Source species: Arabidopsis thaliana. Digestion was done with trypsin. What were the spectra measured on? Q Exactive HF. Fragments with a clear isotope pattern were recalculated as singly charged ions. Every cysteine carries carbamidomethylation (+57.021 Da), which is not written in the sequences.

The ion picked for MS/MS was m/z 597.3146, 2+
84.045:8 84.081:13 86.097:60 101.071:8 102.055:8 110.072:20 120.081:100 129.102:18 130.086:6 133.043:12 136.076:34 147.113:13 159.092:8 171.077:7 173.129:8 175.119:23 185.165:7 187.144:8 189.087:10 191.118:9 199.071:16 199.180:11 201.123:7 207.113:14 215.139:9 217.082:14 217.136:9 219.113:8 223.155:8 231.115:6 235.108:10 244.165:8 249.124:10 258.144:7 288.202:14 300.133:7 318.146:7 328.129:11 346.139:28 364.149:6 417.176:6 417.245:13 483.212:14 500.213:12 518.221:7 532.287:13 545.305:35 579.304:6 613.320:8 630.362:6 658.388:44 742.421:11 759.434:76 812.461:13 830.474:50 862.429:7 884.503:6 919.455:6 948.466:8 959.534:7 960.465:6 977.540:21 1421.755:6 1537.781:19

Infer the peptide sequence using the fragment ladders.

Precursor neutral mass is 1192.615 Da (m/z 597.3146, charge state 2+).

We read the y series from the C-terminus, starting from water plus a proton (19.018):
y1 175.119: +156.101 = R
y2 288.202: +113.083 = L/I
y3 417.245: +129.043 = E
y4 545.305: +128.060 = Q
y5 658.388: +113.083 = L/I
y6 759.434: +101.046 = T
y7 830.474: +71.040 = A
y8 977.540: +147.066 = F
Subtracting the last y ion from MH+: 216.08 = possibly D + T, or E + S

b ladder from the N-terminus, baseline proton = 1.007:
b2 217.082: +216.075 = possibly D + T, or E + S
b3 364.149: +147.067 = F

Partial sequence: {216.075}FATLQELR. Each L may be isoleucine.

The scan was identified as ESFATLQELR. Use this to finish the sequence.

ES weighs 216.075, for the gap of 216.075.
Calculated mass 1192.609 Da; observed 1192.615 Da.

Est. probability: 99%
Marked peaks: 120.081 is F immonium | 759.434 is y6 | 86.097 is L/I immonium | 830.474 is y7 | 658.388 is y5 | 545.305 is y4 | 346.139 is b3-H2O | 175.119 is y1 | 977.540 is y8 | 199.071 is b2-H2O | 207.113 is internal SF-CO | 288.202 is y2 | 217.082 is b2 | 417.245 is y3 | 812.461 is y7-H2O | 189.087 is a2 | 235.108 is internal SF | 191.118 is internal FA-CO | 215.139 is internal TL | 102.055 is a1 | 187.144 is internal TL-CO | 101.071 is Q immonium | 84.045 is E-H2O immonium | 219.113 is internal FA | 959.534 is y8-H2O | 518.221 is b5-H2O | 364.149 is b3 | 417.176 is b4-H2O